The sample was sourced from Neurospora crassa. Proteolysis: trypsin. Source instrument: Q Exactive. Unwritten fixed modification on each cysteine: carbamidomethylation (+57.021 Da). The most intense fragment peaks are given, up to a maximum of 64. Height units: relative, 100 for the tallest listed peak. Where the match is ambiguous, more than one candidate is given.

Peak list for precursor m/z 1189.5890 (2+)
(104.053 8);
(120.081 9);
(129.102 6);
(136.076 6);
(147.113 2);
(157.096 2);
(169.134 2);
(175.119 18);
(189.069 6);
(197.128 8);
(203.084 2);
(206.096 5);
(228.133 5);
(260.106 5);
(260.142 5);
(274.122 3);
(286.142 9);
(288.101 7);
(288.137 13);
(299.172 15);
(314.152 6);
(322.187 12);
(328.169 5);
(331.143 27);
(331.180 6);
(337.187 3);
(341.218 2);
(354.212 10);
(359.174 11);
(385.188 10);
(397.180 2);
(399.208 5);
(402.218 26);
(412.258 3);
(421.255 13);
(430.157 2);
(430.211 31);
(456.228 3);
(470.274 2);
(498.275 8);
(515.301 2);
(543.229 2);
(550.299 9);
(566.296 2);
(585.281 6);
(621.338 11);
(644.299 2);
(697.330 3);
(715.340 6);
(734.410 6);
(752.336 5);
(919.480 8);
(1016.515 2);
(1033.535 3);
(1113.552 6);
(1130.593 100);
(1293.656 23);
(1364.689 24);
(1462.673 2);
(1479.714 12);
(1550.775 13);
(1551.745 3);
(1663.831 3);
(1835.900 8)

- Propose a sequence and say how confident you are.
  AAMGVIGDLADAYPNGQLAEVFR - confident, 99%

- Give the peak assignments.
  1130.593 = y10; 430.211 = b5; 331.143 = b4; 402.218 = a5; 1364.689 = y12; 1293.656 = y11; 175.119 = y1; 299.172 = GQL internal; 1550.775 = y14; 421.255 = y3; 288.137 = MGV internal; 322.187 = y2; 1479.714 = y13; 359.174 = AMGV internal; 621.338 = y5; 120.081 = imm. F; 550.299 = y4; 1835.900 = y17; 104.053 = imm. M; 734.410 = y6; 189.069 = MG internal; 129.102 = GV-CO internal; 136.076 = imm. Y; 1113.552 = y10-NH3; 715.340 = b8; 260.106 = AMG internal; 1663.831 = y15; 697.330 = b8-H2O; 274.122 = b3; 1033.535 = y9; 397.180 = PNGQ internal; 1462.673 = y13-NH3; 157.096 = GV internal; 203.084 = AM internal; 1016.515 = y9-NH3

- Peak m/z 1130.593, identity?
  The peak at m/z 1130.593 is the ion y10, which here means the last 10 residues (PNGQLAEVFR), charge 1+.

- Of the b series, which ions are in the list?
  b3, b4, b5 and b8.

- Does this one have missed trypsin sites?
  It has none.